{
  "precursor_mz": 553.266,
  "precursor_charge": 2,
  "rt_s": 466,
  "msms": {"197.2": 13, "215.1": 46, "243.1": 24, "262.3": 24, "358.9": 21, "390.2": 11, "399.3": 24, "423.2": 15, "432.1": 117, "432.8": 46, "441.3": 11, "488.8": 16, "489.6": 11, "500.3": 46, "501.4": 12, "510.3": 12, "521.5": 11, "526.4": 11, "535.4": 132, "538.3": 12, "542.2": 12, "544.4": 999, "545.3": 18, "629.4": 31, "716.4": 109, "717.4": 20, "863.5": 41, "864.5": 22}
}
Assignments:
  544.4 precursor-H2O++
  432.1 y7++
  716.4 y6
  215.1 a2
  500.3 y4
  863.5 y7
  629.4 y5
  399.3 y3
  243.1 b2
  262.3 y2
  864.5 y7 13C
  358.9 y6++
  717.4 y6 13C
  501.4 y4 13C
ID: ELFSETHSR, confident, 99%
Matched intensity: 82%; Bond coverage: 6 of 8; Protein: Uncharacterized protein (Tb07.27E10.570, Q57ZG1); Taxon: Trypanosoma brucei; Neutral mass: 1104.517 Da; Residues the ladder does not order: E1-L2, S8-R9

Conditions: Sample source (organism): Trypanosoma brucei brucei TREU927. Experimental condition: strain: TREU927; material: affinity-purified mitoribosomal small subunit assembly intermediate. Proteolysis: trypsin. MS/MS acquired on LTQ Orbitrap Elite. Fragment tolerance: 0.5 m/z.